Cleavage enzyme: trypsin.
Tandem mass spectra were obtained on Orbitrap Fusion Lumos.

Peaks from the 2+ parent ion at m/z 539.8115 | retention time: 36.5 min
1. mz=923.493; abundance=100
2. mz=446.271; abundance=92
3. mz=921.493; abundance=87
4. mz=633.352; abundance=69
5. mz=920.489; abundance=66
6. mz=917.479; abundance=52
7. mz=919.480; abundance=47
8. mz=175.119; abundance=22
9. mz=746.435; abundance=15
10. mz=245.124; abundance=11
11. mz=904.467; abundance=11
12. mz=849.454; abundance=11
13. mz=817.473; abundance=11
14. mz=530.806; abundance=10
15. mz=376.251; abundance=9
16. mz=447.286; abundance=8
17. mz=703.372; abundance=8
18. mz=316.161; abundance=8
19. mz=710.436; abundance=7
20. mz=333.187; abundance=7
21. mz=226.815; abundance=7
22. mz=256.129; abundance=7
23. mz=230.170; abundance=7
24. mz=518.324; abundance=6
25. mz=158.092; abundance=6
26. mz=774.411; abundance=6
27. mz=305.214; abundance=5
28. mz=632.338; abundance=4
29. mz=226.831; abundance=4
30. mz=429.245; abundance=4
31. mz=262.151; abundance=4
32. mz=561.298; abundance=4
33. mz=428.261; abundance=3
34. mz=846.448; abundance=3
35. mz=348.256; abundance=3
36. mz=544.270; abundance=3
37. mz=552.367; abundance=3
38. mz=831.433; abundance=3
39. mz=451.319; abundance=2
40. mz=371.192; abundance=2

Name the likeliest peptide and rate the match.
1. (+304.21)-AAADIASR | 99%

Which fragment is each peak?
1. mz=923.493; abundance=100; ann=n/a
2. mz=446.271; abundance=92; ann=y4
3. mz=921.493; abundance=87; ann=n/a
4. mz=633.352; abundance=69; ann=b4
5. mz=920.489; abundance=66; ann=n/a
6. mz=917.479; abundance=52; ann=n/a
7. mz=919.480; abundance=47; ann=n/a
8. mz=175.119; abundance=22; ann=y1
9. mz=746.435; abundance=15; ann=b5
10. mz=245.124; abundance=11; ann=y2-NH3
11. mz=904.467; abundance=11; ann=n/a
12. mz=849.454; abundance=11; ann=n/a
13. mz=817.473; abundance=11; ann=b6
14. mz=530.806; abundance=10; ann=prec-H2O++
15. mz=376.251; abundance=9; ann=b1
16. mz=447.286; abundance=8; ann=b2
17. mz=703.372; abundance=8; ann=y7
18. mz=316.161; abundance=8; ann=y3-NH3
19. mz=710.436; abundance=7; ann=n/a
20. mz=333.187; abundance=7; ann=y3
21. mz=226.815; abundance=7; ann=n/a
22. mz=256.129; abundance=7; ann=n/a
23. mz=230.170; abundance=7; ann=n/a
24. mz=518.324; abundance=6; ann=b3
25. mz=158.092; abundance=6; ann=y1-NH3
26. mz=774.411; abundance=6; ann=n/a
27. mz=305.214; abundance=5; ann=intact tag
28. mz=632.338; abundance=4; ann=y6
29. mz=226.831; abundance=4; ann=n/a
30. mz=429.245; abundance=4; ann=y4-NH3
31. mz=262.151; abundance=4; ann=y2
32. mz=561.298; abundance=4; ann=y5
33. mz=428.261; abundance=3; ann=y4-H2O
34. mz=846.448; abundance=3; ann=n/a
35. mz=348.256; abundance=3; ann=a1
36. mz=544.270; abundance=3; ann=y5-NH3
37. mz=552.367; abundance=3; ann=n/a
38. mz=831.433; abundance=3; ann=n/a
39. mz=451.319; abundance=2; ann=n/a
40. mz=371.192; abundance=2; ann=int AADI

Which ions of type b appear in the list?
b1, b2, b3, b4, b5 and b6.